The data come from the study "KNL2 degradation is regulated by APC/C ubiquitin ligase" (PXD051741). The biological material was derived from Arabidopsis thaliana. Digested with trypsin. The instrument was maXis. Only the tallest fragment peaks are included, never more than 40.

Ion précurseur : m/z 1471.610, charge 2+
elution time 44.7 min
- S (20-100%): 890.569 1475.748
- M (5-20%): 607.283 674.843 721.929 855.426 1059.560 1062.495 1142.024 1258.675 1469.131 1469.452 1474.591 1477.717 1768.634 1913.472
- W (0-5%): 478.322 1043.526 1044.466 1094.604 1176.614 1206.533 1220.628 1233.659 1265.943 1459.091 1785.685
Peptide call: GEETQEM[Oxidation]QEEEEESSDPVFDNAIQR - possible, 60%; something else - possible, 40%
Neutral mass: 2941.205 Da
Peak annotations: 1059.56 is y9, 1477.72 is y13, 1768.63 is b15